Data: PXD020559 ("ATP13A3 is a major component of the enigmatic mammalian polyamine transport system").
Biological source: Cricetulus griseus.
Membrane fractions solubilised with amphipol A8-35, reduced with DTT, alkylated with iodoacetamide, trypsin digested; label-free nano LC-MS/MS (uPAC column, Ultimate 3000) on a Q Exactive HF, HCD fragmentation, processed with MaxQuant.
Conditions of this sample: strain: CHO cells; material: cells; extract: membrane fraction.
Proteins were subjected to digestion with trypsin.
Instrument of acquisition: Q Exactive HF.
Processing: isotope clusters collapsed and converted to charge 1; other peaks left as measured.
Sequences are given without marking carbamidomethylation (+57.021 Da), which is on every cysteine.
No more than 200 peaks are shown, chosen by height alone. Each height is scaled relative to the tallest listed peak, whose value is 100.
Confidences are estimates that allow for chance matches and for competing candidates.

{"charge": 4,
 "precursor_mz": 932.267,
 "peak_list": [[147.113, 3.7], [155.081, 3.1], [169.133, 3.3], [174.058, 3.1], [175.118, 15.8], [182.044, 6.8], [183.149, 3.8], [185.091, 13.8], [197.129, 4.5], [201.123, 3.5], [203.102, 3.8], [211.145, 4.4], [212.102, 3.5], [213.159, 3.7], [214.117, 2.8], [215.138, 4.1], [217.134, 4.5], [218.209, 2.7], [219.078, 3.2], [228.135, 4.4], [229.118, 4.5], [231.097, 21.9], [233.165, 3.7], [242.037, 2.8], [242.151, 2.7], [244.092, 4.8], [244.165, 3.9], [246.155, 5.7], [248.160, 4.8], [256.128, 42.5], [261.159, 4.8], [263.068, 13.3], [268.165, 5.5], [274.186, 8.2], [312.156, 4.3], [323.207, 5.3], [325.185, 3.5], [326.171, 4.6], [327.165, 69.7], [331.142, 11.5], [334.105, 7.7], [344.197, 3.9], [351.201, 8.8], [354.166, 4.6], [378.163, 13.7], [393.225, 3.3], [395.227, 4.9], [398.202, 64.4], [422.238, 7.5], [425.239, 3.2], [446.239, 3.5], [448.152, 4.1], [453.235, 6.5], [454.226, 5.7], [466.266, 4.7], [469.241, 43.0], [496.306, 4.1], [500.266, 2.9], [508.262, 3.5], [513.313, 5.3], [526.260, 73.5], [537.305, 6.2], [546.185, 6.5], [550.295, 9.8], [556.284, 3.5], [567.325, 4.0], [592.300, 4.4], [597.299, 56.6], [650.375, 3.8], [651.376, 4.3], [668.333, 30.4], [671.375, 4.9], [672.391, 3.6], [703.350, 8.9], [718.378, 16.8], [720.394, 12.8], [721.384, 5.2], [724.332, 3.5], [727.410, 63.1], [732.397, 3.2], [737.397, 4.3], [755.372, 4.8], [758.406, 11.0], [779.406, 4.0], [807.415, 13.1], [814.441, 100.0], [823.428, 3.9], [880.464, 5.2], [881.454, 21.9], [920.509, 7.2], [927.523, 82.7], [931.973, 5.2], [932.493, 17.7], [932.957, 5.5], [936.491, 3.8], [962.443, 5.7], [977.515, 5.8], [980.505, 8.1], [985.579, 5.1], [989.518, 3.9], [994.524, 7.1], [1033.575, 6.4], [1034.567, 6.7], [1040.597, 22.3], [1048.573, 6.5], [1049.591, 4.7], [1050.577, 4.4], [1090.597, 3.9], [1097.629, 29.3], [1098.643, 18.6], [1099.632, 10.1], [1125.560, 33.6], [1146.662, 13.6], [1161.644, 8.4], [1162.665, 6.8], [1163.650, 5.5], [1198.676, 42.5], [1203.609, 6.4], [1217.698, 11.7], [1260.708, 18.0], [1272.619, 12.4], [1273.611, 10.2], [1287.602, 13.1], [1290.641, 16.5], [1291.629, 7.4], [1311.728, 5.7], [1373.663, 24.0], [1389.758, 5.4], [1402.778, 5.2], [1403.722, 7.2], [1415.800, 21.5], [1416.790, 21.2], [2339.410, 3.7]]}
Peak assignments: 814.441 is y7+; 927.523 is y8+; 526.260 is b7+; 327.165 is b4+; 398.202 is b5+; 727.410 is y6+; 597.299 is b8+; 469.241 is b6+; 256.128 is b3+; 1198.676 is y11+; 668.333 is b9+; 1097.629 is y10+; 1040.597 is y9+; 231.097 is int ET; 175.118 is y1+; 185.091 is b2+; 550.295 is int PGPVAQ; 351.201 is int PGPV; 274.186 is y2+; 422.238 is int PGPVA; 1034.567 is b24-H2O++; 454.226 is int PVQE; 268.165 is int GLP; 755.372 is b10+; 197.129 is int PV; 229.118 is int VE; 228.135 is a3+; 211.145 is int LP; 215.138 is int TL; 183.149 is int LP-CO; 203.102 is int ET-CO; 213.159 is int LV; 325.185 is int PVQ; 201.123 is int LS; 169.133 is int PV-CO; 155.081 is int PG; 214.117 is int AAA
Top candidate: (ac)-AAAAAAGAASGLPGPVAQGLKEALVETLTGILSPVQEVR
Assignment confidence: highly likely
Molecular formula: C164H277N45O53
Intensity explained: 55%